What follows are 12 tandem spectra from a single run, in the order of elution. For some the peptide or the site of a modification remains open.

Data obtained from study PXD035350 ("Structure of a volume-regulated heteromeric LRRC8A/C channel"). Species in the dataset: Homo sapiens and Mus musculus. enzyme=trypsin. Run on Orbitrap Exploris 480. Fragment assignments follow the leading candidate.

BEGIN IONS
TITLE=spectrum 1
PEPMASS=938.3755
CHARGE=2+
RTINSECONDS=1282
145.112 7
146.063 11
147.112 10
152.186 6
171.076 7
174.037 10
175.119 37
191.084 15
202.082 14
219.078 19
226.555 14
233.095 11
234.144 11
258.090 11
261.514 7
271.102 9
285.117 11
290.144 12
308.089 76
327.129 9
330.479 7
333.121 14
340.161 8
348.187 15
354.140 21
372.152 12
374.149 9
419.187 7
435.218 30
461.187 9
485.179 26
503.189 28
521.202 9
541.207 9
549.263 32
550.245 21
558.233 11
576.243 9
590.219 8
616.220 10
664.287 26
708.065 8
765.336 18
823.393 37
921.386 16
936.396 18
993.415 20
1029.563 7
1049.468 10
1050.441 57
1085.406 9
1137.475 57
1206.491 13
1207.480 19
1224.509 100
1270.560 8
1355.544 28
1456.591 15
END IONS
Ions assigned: 147.112 (y1), 234.144 (y2), 348.187 (y3), 435.218 (y4), 550.245 (y5), 664.287 (y6), 765.336 (y7), 936.396 (y9), 993.415 (y10), 1050.441 (y11), 1137.475 (y12), 1224.509 (y13), 1355.544 (y14), 1456.591 (y15), 219.078 (b2), 333.121 (b4), 521.202 (b6), 1206.491 (y13-H2O), 1207.480 (y13-NH3), 258.090 (b3-H2O), 503.189 (b6-H2O), 191.084 (a2), 202.082 (int SN), 233.095 (int TM)
Shortlist:
1. MSGGSTMSSGGGNTNN(deam)SNSK (uncertain)
2. MSGGSTMSSGGGNTN(deam)NSNSK (uncertain)

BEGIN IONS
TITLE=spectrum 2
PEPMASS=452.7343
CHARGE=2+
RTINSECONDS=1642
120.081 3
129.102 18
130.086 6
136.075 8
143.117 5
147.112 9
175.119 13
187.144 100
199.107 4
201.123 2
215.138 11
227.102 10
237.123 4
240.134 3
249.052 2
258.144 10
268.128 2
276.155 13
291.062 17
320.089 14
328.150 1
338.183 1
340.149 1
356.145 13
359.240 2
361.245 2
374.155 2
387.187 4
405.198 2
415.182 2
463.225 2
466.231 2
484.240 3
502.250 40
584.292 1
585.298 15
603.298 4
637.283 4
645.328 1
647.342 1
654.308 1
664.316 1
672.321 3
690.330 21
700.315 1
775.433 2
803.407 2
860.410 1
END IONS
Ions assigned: 147.112 (y1), 276.155 (y2), 405.198 (y3), 502.250 (y4), 603.298 (y5), 690.330 (y6), 803.407 (y7), 215.138 (b2), 129.102 (y1-H2O), 130.086 (y1-NH3), 258.144 (y2-H2O), 387.187 (y3-H2O), 484.240 (y4-H2O), 672.321 (y6-H2O), 187.144 (a2), 199.107 (int TP), 201.123 (int LS), 227.102 (int PE), 328.150 (int TPE), 356.145 (int PEE), 415.182 (int STPE)
Shortlist:
1. TLSTPEEK (secure)
Bonds covered: 7 of 7
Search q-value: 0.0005

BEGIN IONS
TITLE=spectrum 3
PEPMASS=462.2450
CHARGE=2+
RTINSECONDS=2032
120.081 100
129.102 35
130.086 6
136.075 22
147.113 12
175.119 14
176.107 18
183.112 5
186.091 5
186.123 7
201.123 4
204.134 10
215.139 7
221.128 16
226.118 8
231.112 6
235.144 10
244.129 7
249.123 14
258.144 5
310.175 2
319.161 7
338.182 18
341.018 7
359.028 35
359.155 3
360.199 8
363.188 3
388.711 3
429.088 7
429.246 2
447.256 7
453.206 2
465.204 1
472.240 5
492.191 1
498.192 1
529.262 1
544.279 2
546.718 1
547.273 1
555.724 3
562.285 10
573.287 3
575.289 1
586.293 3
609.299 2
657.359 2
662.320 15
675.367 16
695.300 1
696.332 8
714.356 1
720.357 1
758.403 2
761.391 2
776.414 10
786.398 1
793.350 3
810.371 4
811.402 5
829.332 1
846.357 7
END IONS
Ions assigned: 147.113 (y1), 204.134 (y2), 319.161 (y3), 447.256 (y4), 562.285 (y5), 675.367 (y6), 776.414 (y7), 388.711 (y7^2+), 249.123 (b2), 720.357 (b6), 129.102 (y1-H2O), 130.086 (y1-NH3), 186.123 (y2-H2O), 429.246 (y4-H2O), 657.359 (y6-H2O), 758.403 (y7-H2O), 231.112 (b2-H2O), 221.128 (a2), 215.139 (int TL), 244.129 (int DK), 359.155 (int DKD), 472.240 (int LDKD), 120.081 (imm F)
Shortlist:
1. FTLDKDGK (secure)
Bonds covered: 7 of 7
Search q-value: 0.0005

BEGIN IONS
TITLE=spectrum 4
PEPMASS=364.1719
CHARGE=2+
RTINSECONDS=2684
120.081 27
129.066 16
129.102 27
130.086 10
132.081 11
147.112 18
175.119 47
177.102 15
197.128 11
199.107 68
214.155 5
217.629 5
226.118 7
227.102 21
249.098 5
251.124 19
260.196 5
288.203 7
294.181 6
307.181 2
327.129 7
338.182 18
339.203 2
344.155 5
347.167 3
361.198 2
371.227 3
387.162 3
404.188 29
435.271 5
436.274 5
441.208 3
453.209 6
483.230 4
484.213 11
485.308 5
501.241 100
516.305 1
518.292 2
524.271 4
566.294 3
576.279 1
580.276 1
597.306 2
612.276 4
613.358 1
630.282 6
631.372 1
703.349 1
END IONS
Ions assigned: 175.119 (y1), 347.167 (y3), 404.188 (y4), 501.241 (y5), 251.124 (y5^2+), 630.282 (y6), 227.102 (b2), 387.162 (y4-NH3), 483.230 (y5-H2O), 484.213 (y5-NH3), 612.276 (y6-H2O), 199.107 (a2), 327.129 (int PGGD)
Shortlist:
1. PEPGGDR (secure)
Bonds covered: 5 of 6
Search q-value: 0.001
Source protein: tRNA (guanosine(18)-2'-O)-methyltransferase TARBP1 (TARBP1, Q13395)
Location: 242-248

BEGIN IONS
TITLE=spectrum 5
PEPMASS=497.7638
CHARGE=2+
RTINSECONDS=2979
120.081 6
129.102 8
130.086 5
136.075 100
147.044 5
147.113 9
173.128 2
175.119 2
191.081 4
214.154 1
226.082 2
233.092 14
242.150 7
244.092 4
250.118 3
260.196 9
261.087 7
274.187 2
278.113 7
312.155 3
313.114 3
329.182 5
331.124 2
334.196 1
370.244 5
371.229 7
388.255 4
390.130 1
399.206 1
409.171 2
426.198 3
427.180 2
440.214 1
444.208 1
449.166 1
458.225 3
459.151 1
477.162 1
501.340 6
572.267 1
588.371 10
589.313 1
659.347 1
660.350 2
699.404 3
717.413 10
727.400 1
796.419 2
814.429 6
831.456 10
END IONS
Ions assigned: 147.113 (y1), 260.196 (y2), 388.255 (y3), 501.340 (y4), 588.371 (y5), 717.413 (y6), 831.456 (y7), 278.113 (b2), 129.102 (y1-H2O), 130.086 (y1-NH3), 370.244 (y3-H2O), 371.229 (y3-NH3), 699.404 (y6-H2O), 814.429 (y7-NH3), 261.087 (b2-NH3), 390.130 (b3-NH3), 477.162 (b4-NH3), 250.118 (a2), 214.154 (int LQ-CO), 226.082 (int NE-H2O), 242.150 (int LQ), 244.092 (int NE), 313.114 (int NES-H2O), 329.182 (int SLQ), 331.124 (int NES), 444.208 (int NESL), 458.225 (int ESLQ), 136.075 (imm Y)
Shortlist:
1. YNESLQLK (secure)
Bonds covered: 7 of 7
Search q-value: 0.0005

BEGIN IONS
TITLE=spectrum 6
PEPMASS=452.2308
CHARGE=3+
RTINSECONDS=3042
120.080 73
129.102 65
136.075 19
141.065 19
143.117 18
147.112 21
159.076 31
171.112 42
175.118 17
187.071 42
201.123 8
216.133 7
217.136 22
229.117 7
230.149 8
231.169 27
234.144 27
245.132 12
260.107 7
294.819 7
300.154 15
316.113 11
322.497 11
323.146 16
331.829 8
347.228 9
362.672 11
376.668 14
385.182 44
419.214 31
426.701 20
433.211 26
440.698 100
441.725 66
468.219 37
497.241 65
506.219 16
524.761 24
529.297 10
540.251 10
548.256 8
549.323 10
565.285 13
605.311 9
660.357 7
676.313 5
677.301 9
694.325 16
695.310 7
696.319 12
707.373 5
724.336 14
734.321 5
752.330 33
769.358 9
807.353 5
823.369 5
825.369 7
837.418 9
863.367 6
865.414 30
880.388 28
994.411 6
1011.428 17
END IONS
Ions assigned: 231.169 (y2), 171.112 (b2), 300.154 (b3), 865.414 (b8), 433.211 (b8^2+), 497.241 (b9^2+), 143.117 (a2), 837.418 (a8)
Shortlist:
1. LGEENKGHQMLV (favoured)

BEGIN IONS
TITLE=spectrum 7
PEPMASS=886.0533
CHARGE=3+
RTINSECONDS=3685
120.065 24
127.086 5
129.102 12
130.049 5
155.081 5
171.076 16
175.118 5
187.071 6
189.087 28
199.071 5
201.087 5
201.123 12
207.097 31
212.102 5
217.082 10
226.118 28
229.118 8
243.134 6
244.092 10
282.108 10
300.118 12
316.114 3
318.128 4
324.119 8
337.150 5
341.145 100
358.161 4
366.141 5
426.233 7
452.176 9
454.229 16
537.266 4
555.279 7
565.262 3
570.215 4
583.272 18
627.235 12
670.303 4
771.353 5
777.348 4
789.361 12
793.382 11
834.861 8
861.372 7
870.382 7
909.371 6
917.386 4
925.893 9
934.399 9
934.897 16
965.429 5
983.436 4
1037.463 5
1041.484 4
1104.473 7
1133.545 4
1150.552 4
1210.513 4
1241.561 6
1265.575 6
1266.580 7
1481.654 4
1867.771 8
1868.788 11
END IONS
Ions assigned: 120.065 (y1), 207.097 (y2), 789.361 (y7), 1104.473 (y10), 155.081 (b2), 212.102 (b3), 627.235 (b7), 909.371 (b10), 1037.463 (b11), 1150.552 (b12), 1265.575 (b13), 1481.654 (b15), 934.399 (b19^2+), 189.087 (y2-H2O), 318.128 (y3-H2O), 771.353 (y7-H2O), 366.141 (b5-NH3), 861.372 (b18-NH3^2+), 925.893 (b19-NH3^2+), 127.086 (a2), 316.114 (int EAD), 341.145 (int PQD), 358.161 (int DLE), 454.229 (int PQDL), 570.215 (int PGGNED), 583.272 (int PQDLE), 670.303 (int PQDLES), 934.897 (b19^2+ iso1), 1266.580 (b13 iso1)
Shortlist:
1. GPGGNEDGPQKLDSEADAEPQDLEST (probable)
Bonds covered: 12 of 25
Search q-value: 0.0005
Source protein: E3 ubiquitin-protein ligase TRIM47 (TRIM47, Q96LD4)
Location: 386-411

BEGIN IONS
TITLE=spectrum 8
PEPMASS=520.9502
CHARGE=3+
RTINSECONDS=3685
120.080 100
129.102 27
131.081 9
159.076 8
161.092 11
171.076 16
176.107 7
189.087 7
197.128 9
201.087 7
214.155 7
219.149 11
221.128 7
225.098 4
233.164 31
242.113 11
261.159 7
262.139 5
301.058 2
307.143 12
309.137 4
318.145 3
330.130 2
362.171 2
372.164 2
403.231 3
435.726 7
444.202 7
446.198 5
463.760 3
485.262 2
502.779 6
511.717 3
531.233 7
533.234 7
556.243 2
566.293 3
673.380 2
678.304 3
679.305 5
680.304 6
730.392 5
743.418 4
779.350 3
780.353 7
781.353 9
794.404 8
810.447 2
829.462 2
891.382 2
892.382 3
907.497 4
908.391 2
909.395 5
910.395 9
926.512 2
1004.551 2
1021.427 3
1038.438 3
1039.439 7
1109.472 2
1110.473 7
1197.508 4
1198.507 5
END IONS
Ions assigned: 261.159 (y2), 131.081 (y2^2+), 794.404 (y6), 907.497 (y7), 566.293 (y9^2+), 730.392 (y12^2+), 129.102 (y1-H2O)
Shortlist:
1. TVTKSHLQEYLNK (uncertain)

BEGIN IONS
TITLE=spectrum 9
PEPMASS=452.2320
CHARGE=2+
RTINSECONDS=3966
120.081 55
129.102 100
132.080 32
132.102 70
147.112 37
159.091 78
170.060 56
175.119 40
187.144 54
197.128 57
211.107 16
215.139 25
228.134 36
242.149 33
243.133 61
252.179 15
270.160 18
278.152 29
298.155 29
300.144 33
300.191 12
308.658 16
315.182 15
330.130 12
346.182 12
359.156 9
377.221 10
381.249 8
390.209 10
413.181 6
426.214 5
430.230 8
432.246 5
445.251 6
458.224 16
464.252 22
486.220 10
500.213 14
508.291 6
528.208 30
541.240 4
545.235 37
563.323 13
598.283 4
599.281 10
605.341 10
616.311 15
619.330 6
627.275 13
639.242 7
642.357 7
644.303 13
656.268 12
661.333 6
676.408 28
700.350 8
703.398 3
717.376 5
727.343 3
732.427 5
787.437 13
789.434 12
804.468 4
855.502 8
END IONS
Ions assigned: 132.102 (y1), 717.376 (y6), 315.182 (b2), 545.235 (b4), 644.303 (b5), 242.149 (y2-H2O), 243.133 (y2-NH3), 700.350 (y6-NH3), 298.155 (b2-NH3), 413.181 (b3-NH3), 528.208 (b4-NH3), 627.275 (b5-NH3), 616.311 (a5), 330.130 (int DDV), 359.156 (int KDD), 458.224 (int KDDV), 159.091 (imm W)
Shortlist:
1. WKDDVQL (secure)
Bonds covered: 5 of 6
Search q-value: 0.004

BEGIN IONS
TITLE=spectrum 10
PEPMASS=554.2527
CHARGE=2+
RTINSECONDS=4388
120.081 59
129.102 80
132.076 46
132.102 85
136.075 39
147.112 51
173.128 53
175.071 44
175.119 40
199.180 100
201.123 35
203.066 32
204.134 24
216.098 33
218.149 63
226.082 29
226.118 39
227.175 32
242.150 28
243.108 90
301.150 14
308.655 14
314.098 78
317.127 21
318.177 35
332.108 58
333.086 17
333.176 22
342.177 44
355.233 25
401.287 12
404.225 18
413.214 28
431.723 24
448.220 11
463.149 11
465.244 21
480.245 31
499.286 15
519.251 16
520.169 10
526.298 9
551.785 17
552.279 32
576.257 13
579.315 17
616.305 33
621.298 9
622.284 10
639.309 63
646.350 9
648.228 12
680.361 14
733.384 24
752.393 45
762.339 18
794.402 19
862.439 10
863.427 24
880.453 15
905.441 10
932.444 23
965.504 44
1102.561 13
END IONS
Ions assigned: 132.102 (y1), 905.441 (y8), 203.066 (b2), 332.108 (b3), 463.149 (b4), 520.169 (b5), 648.228 (b6), 227.175 (y2-H2O), 314.098 (b3-H2O), 175.071 (a2)
Shortlist:
1. DSEMGQQSLL (secure)
Bonds covered: 6 of 9
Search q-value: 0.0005
Source protein: Splicing factor 3A subunit 2 (SF3A2, Q15428)
Location: 124-133

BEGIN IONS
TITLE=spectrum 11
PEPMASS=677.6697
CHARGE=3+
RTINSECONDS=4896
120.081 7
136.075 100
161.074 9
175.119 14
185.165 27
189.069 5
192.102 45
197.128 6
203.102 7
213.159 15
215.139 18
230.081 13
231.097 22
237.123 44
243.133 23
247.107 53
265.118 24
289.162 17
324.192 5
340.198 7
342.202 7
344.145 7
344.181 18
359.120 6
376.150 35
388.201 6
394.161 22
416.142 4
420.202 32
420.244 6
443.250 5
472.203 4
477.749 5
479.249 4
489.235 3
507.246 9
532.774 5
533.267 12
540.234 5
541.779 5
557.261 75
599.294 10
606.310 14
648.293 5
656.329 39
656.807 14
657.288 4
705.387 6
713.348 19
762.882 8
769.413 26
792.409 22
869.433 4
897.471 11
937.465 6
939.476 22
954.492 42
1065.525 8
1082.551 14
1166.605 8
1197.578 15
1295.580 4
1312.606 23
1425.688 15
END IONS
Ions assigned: 175.119 (y1), 289.162 (y2), 420.202 (y3), 557.261 (y4), 656.329 (y5), 769.413 (y6), 897.471 (y7), 954.492 (y8), 477.749 (y8^2+), 1082.551 (y9), 541.779 (y9^2+), 1197.578 (y10), 599.294 (y10^2+), 1312.606 (y11), 656.807 (y11^2+), 1425.688 (y12), 713.348 (y12^2+), 762.882 (y13^2+), 265.118 (b2), 394.161 (b3), 507.246 (b4), 606.310 (b5), 540.234 (y4-NH3), 937.465 (y8-NH3), 1065.525 (y9-NH3), 533.267 (y9-NH3^2+), 1295.580 (y11-NH3), 648.293 (y11-NH3^2+), 247.107 (b2-H2O), 376.150 (b3-H2O), 489.235 (b4-H2O), 237.123 (a2), 479.249 (a4), 185.165 (int LV-CO), 203.102 (int TE-CO), 213.159 (int LV), 215.139 (int EL-CO), 231.097 (int TE), 243.133 (int EL), 324.192 (int ELV-H2O), 342.202 (int ELV), 344.145 (int LDD), 344.181 (int TEL), 359.120 (int DDQ), 416.142 (int DDQG), 443.250 (int TELV), 472.203 (int LDDQ), 136.075 (imm Y)
Shortlist:
1. YTELVLDDQGQLVHMNR (secure)
Bonds covered: 15 of 16
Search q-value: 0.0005

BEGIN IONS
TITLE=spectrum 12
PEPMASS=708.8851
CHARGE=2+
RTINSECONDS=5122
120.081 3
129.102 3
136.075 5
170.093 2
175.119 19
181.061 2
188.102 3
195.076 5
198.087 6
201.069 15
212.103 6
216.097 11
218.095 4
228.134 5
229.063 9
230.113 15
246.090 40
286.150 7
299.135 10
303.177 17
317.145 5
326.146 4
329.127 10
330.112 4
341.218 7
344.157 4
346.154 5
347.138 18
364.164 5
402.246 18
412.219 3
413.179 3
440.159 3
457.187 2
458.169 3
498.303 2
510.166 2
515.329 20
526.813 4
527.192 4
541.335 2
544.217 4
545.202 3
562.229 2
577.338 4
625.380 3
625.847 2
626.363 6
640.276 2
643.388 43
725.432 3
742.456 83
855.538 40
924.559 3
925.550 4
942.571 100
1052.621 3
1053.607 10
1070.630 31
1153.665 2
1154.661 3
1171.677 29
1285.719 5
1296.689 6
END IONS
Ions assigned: 175.119 (y1), 303.177 (y2), 402.246 (y3), 515.329 (y4), 643.388 (y5), 742.456 (y6), 855.538 (y7), 942.571 (y8), 1070.630 (y9), 1171.677 (y10), 1285.719 (y11), 246.090 (b2), 347.138 (b3), 562.229 (b5), 286.150 (y2-NH3), 498.303 (y4-NH3), 626.363 (y5-NH3), 725.432 (y6-NH3), 924.559 (y8-H2O), 925.550 (y8-NH3), 1052.621 (y9-H2O), 1053.607 (y9-NH3), 526.813 (y9-H2O^2+), 1153.665 (y10-H2O), 1154.661 (y10-NH3), 577.338 (y10-H2O^2+), 229.063 (b2-NH3), 329.127 (b3-H2O), 330.112 (b3-NH3), 457.187 (b4-H2O), 458.169 (b4-NH3), 544.217 (b5-H2O), 545.202 (b5-NH3), 218.095 (a2), 188.102 (int NT-CO), 198.087 (int NT-H2O), 212.103 (int TQ-H2O), 216.097 (int NT), 228.134 (int VQ), 230.113 (int TQ), 299.135 (int TQS-H2O), 317.145 (int TQS), 326.146 (int NTQ-H2O), 341.218 (int IVQ), 344.157 (int NTQ)
Shortlist:
1. MNTQSIVQLVQR (secure)
Bonds covered: 11 of 11
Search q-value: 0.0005